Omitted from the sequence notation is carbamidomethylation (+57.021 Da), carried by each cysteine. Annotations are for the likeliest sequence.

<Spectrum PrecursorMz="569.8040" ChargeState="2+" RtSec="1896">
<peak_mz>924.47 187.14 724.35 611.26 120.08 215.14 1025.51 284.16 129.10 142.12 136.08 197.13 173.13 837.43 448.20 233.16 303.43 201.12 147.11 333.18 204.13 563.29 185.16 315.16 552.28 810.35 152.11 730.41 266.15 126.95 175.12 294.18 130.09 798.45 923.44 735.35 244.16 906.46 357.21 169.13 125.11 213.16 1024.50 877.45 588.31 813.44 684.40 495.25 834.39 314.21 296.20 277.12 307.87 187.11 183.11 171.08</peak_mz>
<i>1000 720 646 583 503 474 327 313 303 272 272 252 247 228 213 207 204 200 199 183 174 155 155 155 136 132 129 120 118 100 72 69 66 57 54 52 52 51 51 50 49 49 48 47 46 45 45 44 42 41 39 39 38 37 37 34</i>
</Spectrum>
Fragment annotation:
  147.11 y1+ +K
  204.13 y2+ +G
  333.18 y3+ +E
  448.20 y4+ +D
  611.26 y5+ +Y
  724.35 y6+ +L
  837.43 y7+ +L
  924.47 y8+ +S
  1025.51 y9+ +T
  215.14 b2+ +LT
  129.10 y1-H2O+
  130.09 y1-NH3+
  187.11 y2-NH3+
  315.16 y3-H2O+
  906.46 y8-H2O+
  197.13 b2-H2O+
  284.16 b3-H2O+
  187.14 a2+
  173.13 int SL-CO
  183.11 int SL-H2O
  201.12 int SL
  296.20 int SLL-H2O
  314.21 int SLL
  136.08 immonium Y
Top candidate: LTSLLYDEGK
Confidence: almost certain
PTMs: none; Formula: C51H83N11O18; Mass error: +1.5 ppm; Matched intensity: 68%; Bond coverage: 9 of 9; Precursor neutral mass: 1137.593 Da; Order taken from the database: none

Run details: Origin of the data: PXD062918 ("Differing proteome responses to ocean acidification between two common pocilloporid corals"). Sample organism: Stylophora pistillata. Sample conditions: material: whole body tissue; treatment: seawater pCO2 ~940 ppm; time: 62 days; medium: seawater at 28 C; method: Q Exactive HF, label-free. Proteolysis was carried out with trypsin. Dissociation method: HCD.